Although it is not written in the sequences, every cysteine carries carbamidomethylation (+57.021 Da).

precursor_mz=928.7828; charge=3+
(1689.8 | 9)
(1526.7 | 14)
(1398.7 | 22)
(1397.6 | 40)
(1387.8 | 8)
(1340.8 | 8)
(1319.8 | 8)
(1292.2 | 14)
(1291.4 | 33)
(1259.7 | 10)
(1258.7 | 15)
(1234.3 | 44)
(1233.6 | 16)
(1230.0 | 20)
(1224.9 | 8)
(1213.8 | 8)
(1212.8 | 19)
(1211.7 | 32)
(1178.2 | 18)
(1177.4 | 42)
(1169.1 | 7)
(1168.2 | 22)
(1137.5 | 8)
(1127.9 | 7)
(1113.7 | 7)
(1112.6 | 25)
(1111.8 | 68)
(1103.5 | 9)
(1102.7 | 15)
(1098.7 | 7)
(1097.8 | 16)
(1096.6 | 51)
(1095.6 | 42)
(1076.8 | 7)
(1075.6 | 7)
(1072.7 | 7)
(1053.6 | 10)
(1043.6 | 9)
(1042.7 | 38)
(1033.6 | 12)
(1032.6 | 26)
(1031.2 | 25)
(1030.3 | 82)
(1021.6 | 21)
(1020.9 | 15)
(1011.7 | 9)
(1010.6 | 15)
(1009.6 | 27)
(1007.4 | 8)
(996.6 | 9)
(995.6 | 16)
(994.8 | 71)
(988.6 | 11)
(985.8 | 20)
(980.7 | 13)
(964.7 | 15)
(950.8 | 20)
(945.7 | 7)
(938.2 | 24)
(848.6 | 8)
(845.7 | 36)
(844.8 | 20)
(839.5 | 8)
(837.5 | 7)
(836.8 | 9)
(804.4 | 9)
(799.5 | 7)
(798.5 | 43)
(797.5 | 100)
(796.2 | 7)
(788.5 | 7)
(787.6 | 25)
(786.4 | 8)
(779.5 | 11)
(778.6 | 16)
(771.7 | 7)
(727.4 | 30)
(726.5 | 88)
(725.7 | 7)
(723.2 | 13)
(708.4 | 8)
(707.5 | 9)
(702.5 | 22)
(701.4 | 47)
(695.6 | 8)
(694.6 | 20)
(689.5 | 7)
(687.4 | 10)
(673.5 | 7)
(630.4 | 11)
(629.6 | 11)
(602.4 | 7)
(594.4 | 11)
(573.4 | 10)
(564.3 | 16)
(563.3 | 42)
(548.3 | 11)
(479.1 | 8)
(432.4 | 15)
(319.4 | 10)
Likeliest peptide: VMRGEGAPSPIYEGEDSVIAYMLDGK
Certainty: 99%
PTMs: none
Chemical formula: C121H190N30O41S2
Matched intensity: 66%
Backbone bonds with an ion: 19 of 25
Stretches of unproven order: V1-E5, P8-S9, P10-I11
Peak labels: 432.4 y(4) | 548.3 b(11)^2+ | 563.3 y(5) | 564.3 y(5) isotope | 573.4 b(5) | 602.4 a(6) | 630.4 b(6) | 673.5 a(7) | 694.6 b(13)^2+ | 701.4 b(7) | 702.5 b(7) isotope | 723.2 b(14)^2+ | 726.5 y(6) | 727.4 y(6) isotope | 778.6 b(15)-H2O^2+ | 787.6 b(15)^2+ | 797.5 y(7) | 845.7 y(15)^2+ | 938.2 b(18)^2+ | 950.8 y(17)^2+ | 994.8 b(19)^2+ | 1009.6 y(9) | 1010.6 y(9) isotope | 1030.3 b(20)^2+ | 1042.7 y(19)^2+ | 1095.6 b(11) | 1096.6 y(10) | 1097.8 y(10) isotope | 1102.7 b(21)-H2O^2+ | 1111.8 b(21)^2+ | 1168.2 b(22)-H2O^2+ | 1177.4 b(22)^2+ | 1211.7 y(11) | 1212.8 y(11) isotope | 1224.9 b(23)-H2O^2+ | 1233.6 b(23)^2+ | 1258.7 b(12) | 1259.7 b(12) isotope | 1291.4 b(24)^2+ | 1319.8 b(25)^2+ | 1340.8 y(12) | 1387.8 b(13) | 1397.6 y(13) | 1398.7 y(13) isotope | 1526.7 y(14) | 1689.8 y(15)

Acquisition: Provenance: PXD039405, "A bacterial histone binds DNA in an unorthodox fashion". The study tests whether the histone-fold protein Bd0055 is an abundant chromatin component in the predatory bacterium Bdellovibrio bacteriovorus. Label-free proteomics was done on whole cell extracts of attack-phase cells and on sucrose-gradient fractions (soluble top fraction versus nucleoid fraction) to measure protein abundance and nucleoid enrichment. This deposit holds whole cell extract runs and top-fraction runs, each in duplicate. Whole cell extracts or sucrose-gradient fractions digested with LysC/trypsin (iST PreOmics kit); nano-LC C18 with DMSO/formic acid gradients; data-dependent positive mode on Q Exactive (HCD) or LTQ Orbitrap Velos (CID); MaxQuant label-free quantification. Sample details: organism: Bdellovibrio bacteriovorus; material: cells; extract: sucrose gradient top fraction (soluble cytosolic proteins); method: LTQ Orbitrap Velos, CID, 120 min stepped gradient. The protease here was trypsin. Fragmentation method: CID. Low-resolution MS/MS; allow 0.5 m/z on fragment masses.